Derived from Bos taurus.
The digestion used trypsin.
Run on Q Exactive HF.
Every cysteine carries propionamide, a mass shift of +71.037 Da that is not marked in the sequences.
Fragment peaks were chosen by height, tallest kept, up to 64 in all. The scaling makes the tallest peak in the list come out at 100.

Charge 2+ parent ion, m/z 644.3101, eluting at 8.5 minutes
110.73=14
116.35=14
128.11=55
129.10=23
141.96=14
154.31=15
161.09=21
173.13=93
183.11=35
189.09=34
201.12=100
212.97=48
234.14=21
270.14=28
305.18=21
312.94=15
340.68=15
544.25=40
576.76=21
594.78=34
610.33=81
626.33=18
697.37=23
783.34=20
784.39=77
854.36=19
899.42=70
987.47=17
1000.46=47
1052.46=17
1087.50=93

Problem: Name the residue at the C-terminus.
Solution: Lysine [K].

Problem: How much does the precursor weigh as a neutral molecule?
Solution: M = (m/z − 1.00728) × 2 = 1286.606 Da.

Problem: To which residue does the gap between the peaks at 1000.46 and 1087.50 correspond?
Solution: Taking the difference yields 87.04, in agreement with serine (S), residue mass 87.03.

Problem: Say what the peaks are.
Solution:
234.14: y2 +SK
305.18: y3 +A
610.33: y6 +PAH
697.37: y7 +S
784.39: y8 +S
899.42: y9 +D
1000.46: y10 +T
1087.50: y11 +S
544.25: y11++
594.78: y12++ +T
201.12: b2 +VT
129.10: y1-H2O
183.11: b2-H2O
270.14: b3-H2O
173.13: a2
161.09: internal TS-CO
189.09: internal TS

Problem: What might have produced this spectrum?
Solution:
#1 VTSTDSSPAHASK (99%)

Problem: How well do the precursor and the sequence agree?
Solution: Calc. m/z 644.3124, error -3.6 ppm.